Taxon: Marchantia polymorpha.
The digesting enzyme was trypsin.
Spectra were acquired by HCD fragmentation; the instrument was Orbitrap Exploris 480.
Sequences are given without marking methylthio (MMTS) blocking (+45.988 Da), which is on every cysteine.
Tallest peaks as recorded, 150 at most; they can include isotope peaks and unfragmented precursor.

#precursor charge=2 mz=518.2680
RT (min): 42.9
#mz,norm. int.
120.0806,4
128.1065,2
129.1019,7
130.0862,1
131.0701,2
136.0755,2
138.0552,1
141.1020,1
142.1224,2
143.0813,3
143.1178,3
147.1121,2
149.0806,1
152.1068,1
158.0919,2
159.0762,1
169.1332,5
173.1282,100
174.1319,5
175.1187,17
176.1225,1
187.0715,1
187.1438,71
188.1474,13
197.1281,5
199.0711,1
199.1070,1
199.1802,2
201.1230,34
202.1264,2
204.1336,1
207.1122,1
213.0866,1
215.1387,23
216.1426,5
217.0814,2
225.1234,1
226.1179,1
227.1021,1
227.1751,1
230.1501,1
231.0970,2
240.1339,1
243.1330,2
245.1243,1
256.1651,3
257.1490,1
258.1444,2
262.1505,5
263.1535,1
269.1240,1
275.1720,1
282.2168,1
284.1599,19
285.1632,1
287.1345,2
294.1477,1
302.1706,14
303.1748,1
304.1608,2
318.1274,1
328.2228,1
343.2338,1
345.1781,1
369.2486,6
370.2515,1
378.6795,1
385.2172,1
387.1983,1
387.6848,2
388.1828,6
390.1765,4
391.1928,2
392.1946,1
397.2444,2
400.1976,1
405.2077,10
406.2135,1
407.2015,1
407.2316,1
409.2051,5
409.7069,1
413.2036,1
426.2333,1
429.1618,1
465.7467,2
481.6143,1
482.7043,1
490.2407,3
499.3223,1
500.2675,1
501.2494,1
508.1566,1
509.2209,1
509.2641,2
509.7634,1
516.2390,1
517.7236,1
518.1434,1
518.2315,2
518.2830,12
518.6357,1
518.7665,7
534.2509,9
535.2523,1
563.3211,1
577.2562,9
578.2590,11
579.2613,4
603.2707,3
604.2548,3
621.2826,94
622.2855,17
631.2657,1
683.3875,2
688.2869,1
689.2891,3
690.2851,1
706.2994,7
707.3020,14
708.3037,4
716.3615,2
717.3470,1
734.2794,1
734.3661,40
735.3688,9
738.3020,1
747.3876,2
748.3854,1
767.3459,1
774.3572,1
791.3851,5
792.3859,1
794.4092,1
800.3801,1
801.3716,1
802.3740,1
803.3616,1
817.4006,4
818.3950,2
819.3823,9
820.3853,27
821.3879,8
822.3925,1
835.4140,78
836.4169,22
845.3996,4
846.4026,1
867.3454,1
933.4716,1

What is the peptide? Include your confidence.
SLTISETER [almost certain]

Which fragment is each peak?
175.1187 y1 | 304.1608 y2 | 405.2077 y3 | 534.2509 y4 | 621.2826 y5 | 734.3661 y6 | 835.4140 y7 | 201.1230 b2 | 302.1706 b3 | 158.0919 y1-NH3 | 287.1345 y2-NH3 | 387.1983 y3-H2O | 388.1828 y3-NH3 | 516.2390 y4-H2O | 603.2707 y5-H2O | 604.2548 y5-NH3 | 716.3615 y6-H2O | 717.3470 y6-NH3 | 817.4006 y7-H2O | 409.2051 y7-H2O²⁺ | 465.7467 y8-H2O²⁺ | 284.1599 b3-H2O | 397.2444 b4-H2O | 173.1282 a2 | 509.2641 precursor-H2O²⁺ | 199.0711 internal-SE-H2O | 213.0866 internal-ET-H2O | 217.0814 internal-SE | 231.0970 internal-ET | 318.1274 internal-SET | 174.1319 a2 13C | 176.1225 y1 13C | 202.1264 b2 13C | 285.1632 b3-H2O 13C | 303.1748 b3 13C | 406.2135 y3 13C | 409.7069 y7-H2O²⁺ 13C | 509.7634 precursor-H2O²⁺ 13C | 535.2523 y4 13C | 622.2855 y5 13C | 735.3688 y6 13C | 836.4169 y7 13C
Another precursor seems to contribute: TLLEGEESR (2+), giving 215.1387 b2 | 262.1505 y2 | 328.2228 b3 | 391.1928 y3 | 577.2562 y5 | 706.2994 y6 | 819.3823 y7